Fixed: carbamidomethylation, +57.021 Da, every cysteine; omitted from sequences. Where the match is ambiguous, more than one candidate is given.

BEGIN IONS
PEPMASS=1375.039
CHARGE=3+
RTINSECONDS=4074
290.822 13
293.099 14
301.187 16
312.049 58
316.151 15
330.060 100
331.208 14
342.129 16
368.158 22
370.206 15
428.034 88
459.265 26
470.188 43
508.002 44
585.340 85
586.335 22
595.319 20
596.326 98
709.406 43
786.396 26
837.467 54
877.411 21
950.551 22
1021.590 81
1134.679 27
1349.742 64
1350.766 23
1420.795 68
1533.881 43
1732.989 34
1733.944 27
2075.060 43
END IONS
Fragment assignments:
ion	m/z
y3	331.208
y4	459.265
y5	596.326
y6	709.406
y7	837.467
y8	950.551
y9	1021.590
y10	1134.679
y12	1349.742
y13	1420.795
y14	1533.881
y16	1732.989
b4-H2O	368.158
b5-NH3	470.188
int PED	342.129
int QIQ	370.206
int PQIQQ	595.319
Peptide: QAADTPQIQQLQQQVEQNPEDAQLASQLALQLHQVGR isolated at M+1
Conf.: 0.80
Alternatives: QAADTPEIQQLQQQVEQNPEDAQLASQLALQLHQVGR - 0.10

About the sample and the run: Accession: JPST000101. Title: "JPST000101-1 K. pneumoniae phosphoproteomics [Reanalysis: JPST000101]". The sample originates from Klebsiella pneumoniae. The digest was prepared with trypsin. For these measurements the instrument was TripleTOF 5600.